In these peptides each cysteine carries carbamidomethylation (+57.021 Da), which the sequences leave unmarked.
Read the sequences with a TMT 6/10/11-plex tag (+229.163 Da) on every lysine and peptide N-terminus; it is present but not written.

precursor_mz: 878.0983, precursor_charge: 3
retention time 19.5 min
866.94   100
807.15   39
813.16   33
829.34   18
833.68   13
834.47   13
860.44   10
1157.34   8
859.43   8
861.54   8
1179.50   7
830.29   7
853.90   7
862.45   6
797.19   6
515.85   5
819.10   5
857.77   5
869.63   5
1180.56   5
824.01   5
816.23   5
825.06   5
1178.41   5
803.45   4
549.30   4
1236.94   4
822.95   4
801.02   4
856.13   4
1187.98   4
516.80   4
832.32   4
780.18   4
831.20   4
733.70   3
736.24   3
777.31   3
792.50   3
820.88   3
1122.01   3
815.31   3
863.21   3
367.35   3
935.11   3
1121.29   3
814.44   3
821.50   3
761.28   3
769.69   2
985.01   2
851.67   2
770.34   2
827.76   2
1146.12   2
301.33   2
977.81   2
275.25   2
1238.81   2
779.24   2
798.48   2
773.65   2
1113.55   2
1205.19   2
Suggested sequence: no reliable match

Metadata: organism=Homo sapiens. Experimental condition: strain: HEK293T; material: cells; extract: phosphopeptide enrichment (Fe-NTA); fraction: 5. Digestion enzyme: trypsin. Acquisition: CID on Orbitrap Fusion Lumos. Fragment masses are of low resolution, good to about 0.5 m/z.